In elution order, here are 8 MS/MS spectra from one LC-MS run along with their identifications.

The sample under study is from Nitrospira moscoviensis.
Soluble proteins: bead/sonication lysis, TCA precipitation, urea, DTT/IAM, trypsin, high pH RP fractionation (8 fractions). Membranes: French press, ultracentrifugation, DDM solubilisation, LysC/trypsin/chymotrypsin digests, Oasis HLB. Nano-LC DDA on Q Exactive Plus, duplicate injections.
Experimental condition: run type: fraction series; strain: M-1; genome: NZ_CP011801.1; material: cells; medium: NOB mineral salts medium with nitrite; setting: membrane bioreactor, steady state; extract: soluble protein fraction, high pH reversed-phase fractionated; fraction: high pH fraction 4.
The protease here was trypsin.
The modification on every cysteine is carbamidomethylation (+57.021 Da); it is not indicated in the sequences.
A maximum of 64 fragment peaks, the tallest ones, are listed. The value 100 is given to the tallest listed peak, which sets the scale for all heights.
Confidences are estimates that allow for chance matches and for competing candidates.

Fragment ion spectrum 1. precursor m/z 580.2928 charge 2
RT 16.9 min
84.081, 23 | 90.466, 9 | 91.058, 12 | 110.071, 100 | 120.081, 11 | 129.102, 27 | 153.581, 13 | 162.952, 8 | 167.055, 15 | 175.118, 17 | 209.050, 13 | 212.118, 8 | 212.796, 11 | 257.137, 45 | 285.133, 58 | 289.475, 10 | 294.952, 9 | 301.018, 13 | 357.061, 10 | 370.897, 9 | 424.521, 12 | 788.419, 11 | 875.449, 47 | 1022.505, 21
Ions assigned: 175.118: y1 | 788.419: y8 | 875.449: y9 | 285.133: b2 | 257.137: a2 | 110.071: imm. H | 120.081: imm. F
Match: HFSSAVSPATR, probability 90%
Theoretical neutral mass: 1158.5782 Da; Error: -6.1 ppm; Source protein: Putative Na+/H+ antiporter (NITMOv2_2038, A0A0K2GBY3); Protein positions: 252-262; Species: Nitrospira moscoviensis; Precursor neutral mass: 1158.571 Da

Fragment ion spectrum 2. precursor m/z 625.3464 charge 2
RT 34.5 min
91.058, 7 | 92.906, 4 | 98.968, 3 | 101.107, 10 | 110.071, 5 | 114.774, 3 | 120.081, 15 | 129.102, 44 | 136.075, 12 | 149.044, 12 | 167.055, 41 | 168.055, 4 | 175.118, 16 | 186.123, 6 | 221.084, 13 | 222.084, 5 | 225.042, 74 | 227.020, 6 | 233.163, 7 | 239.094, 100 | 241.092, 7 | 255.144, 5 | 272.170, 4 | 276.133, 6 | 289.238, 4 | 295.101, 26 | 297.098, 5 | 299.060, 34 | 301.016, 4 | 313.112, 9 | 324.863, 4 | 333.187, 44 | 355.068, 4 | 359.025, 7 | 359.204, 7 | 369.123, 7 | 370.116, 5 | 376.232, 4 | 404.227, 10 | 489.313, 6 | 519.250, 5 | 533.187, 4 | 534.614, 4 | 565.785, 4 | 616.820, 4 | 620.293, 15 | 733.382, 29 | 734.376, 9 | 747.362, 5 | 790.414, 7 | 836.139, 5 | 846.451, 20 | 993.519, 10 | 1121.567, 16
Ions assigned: 175.118: y1 | 333.187: y3 | 519.250: y5 | 620.293: y6 | 733.382: y7 | 186.123: b2 | 404.227: b4 | 101.107: a1 | 376.232: a4 | 276.133: int. GAF | 120.081: imm. F
Match: KGAFILTADGTR, probability 99%
Theoretical neutral mass: 1248.6826 Da; Error: -3.5 ppm; Source protein: Exo-alpha-sialidase (NITMOv2_0447, A0A0K2G7E8); Protein positions: 12-23; Species: Nitrospira moscoviensis; Precursor neutral mass: 1248.678 Da

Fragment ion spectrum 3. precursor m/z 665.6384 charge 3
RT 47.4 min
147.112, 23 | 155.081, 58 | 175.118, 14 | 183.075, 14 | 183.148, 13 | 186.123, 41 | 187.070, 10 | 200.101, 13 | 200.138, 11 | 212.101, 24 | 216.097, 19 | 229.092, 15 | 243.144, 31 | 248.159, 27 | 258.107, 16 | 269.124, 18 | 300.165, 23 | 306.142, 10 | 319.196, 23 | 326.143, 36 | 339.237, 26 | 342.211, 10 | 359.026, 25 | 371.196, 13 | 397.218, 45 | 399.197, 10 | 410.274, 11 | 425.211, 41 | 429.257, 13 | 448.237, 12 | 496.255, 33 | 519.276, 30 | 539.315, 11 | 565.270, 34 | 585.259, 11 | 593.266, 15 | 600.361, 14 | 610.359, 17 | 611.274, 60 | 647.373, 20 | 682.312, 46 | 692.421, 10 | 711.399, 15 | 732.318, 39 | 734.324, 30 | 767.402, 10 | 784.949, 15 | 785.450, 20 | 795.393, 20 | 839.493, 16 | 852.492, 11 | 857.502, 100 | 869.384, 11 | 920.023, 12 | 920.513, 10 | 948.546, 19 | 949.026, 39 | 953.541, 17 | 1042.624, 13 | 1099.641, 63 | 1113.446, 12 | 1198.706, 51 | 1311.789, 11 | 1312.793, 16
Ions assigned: 175.118: y1 | 732.318: y5 | 869.384: y6 | 1113.446: y8 | 734.324: y12^2 | 200.101: b2 | 183.075: b2-NH3
Match: AQTNLPGTVDEHPNWCR, probability 90%
Theoretical neutral mass: 1993.9065 Da; Error: -6.6 ppm; Source protein: 4-alpha-glucanotransferase (malQ, A0A0K2G9G5); Protein positions: 704-720; Species: Nitrospira moscoviensis; Precursor neutral mass: 1993.893 Da

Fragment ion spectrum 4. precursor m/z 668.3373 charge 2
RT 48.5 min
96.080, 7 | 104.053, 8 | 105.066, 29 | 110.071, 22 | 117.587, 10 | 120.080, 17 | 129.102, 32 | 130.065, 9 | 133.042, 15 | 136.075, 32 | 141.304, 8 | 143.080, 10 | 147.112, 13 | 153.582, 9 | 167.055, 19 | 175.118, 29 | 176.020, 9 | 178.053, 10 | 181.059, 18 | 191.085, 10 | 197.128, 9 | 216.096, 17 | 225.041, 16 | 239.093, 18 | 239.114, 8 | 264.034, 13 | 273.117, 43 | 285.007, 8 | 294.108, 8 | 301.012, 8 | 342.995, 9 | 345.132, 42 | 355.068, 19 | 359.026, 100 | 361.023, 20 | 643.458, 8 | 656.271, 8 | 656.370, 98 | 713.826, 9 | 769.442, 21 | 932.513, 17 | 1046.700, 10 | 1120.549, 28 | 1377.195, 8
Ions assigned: 175.118: y1 | 656.370: y6 | 769.442: y7 | 932.513: y8 | 216.096: b2 | 273.117: b3 | 104.053: imm. M | 136.075: imm. Y
Match: SQGMYLPPVTSR, probability 99%
Theoretical neutral mass: 1334.6653 Da; Error: -3.9 ppm; Source protein: Photosynthesis system II assembly factor Ycf48/Hcf136-like domain-containing protein (NITMOv2_1373, A0A0K2GA26); Protein positions: 628-639; Species: Nitrospira moscoviensis; Precursor neutral mass: 1334.660 Da

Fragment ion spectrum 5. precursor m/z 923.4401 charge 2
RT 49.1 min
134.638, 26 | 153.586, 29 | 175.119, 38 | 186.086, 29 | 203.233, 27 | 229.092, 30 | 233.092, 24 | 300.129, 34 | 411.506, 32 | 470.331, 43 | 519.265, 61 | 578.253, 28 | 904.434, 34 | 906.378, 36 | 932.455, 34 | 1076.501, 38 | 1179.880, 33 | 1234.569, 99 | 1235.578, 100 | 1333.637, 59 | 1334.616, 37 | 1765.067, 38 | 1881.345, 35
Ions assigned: 175.119: y1 | 519.265: y4 | 932.455: y8 | 1076.501: y10 | 1234.569: y12 | 1333.637: y13 | 300.129: int. NGQ | 1235.578: y12 isotope
Match: VNNGQVSAGSLQGDGTWR, probability 90%
Theoretical neutral mass: 1844.8765 Da; Error: -5.9 ppm; Source protein: Type II secretion system protein GspN (NITMOv2_2112, A0A0K2GCE7); Protein positions: 166-183; Species: Nitrospira moscoviensis; Precursor neutral mass: 1844.866 Da

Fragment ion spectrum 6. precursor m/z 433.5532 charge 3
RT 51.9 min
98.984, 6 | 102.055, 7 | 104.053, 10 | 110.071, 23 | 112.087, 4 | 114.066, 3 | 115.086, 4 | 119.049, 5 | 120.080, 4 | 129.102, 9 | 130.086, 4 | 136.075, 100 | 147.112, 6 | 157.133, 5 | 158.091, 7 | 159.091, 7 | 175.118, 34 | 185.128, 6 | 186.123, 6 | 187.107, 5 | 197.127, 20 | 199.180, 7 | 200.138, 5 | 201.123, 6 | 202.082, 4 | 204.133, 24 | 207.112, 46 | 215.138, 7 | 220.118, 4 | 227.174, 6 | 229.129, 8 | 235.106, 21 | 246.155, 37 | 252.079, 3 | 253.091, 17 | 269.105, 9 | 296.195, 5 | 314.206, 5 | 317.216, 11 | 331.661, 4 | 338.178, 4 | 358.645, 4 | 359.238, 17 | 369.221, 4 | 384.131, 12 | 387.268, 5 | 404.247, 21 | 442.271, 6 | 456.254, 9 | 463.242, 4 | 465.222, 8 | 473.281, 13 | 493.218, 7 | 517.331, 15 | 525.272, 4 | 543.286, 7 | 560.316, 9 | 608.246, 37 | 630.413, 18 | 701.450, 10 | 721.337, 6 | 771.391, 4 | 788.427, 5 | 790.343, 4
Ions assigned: 175.118: y1 | 246.155: y2 | 359.238: y3 | 473.281: y4 | 560.316: y5 | 788.427: y7 | 463.242: y8^2 | 158.091: y1-NH3 | 229.129: y2-NH3 | 456.254: y4-NH3 | 543.286: y5-NH3 | 771.391: y7-NH3 | 493.218: b4-H2O | 608.246: b5-H2O | 102.055: a1 | 215.138: a2 | 384.131: int. MHD | 104.053: imm. M | 110.071: imm. H | 112.087: imm. R-NH3
Match: ELMHDLSNIAR, probability 99%
Theoretical neutral mass: 1297.6449 Da; Error: -5.5 ppm; Source protein: Phospho-2-dehydro-3-deoxyheptonate aldolase (aroF, A0A0K2G860); Protein positions: 321-331; Species: Nitrospira moscoviensis; Precursor neutral mass: 1297.638 Da
Probably co-isolated: YAILSLGK, 2+, precursor 432.76. Ions: 147.112: y1 | 204.133: y2 | 235.106: b2 | 317.216: y3 | 404.247: y4 | 517.331: y5 | 630.413: y6 | 701.450: y7

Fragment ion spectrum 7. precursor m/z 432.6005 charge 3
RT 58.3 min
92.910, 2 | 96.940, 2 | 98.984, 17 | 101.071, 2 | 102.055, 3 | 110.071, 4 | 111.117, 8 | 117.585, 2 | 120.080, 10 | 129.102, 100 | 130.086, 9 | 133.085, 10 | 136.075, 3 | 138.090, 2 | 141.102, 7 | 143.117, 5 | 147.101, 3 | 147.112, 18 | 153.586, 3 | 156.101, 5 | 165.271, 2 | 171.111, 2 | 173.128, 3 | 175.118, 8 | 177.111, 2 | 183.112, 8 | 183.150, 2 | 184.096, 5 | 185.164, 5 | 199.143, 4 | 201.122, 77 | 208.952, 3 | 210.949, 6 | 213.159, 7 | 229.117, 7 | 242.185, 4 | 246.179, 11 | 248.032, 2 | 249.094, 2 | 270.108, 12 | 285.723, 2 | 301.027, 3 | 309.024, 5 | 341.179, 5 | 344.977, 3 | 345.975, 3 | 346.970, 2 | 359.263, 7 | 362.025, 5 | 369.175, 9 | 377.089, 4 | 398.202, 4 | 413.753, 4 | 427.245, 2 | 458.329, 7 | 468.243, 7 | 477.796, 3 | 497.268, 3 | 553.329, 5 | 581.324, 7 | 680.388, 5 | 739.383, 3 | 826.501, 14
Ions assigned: 147.112: y1 | 246.179: y2 | 359.263: y3 | 458.329: y4 | 826.501: y8 | 413.753: y8^2 | 477.796: y9^2 | 229.117: b2 | 129.102: y1-H2O | 130.086: y1-NH3 | 201.122: a2 | 270.108: int. PGD | 369.175: int. PGDV | 398.202: int. KPGD | 468.243: int. PGDVV | 581.324: int. PGDVVL
Match: DLIKPGDVVLVK, probability 99%
Theoretical neutral mass: 1294.7860 Da; Error: -4.9 ppm; Source protein: UDP-N-acetylmuramoyl-tripeptide--D-alanyl-D-alanine ligase (murF, A0A0K2G873); Protein positions: 445-456; Species: Nitrospira moscoviensis; Precursor neutral mass: 1294.780 Da

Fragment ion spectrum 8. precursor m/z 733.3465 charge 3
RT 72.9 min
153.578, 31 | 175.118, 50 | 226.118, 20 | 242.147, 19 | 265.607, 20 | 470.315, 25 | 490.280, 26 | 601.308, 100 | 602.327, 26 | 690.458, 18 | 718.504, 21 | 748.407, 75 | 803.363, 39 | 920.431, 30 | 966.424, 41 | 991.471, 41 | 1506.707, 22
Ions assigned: 175.118: y1 | 601.308: y6 | 803.363: y8 | 966.424: y9 | 1506.707: y14 | 920.431: b8 | 991.471: b9 | 242.147: int. LQ
Match: KGETFEDLALQYSDGPNASR, probability 90%
Theoretical neutral mass: 2197.0287 Da; Error: -5.0 ppm; Source protein: Putative Peptidylprolyl isomerase (NITMOv2_4629, A0A0K2GJ80); Protein positions: 215-234; Species: Nitrospira moscoviensis; Precursor neutral mass: 2197.018 Da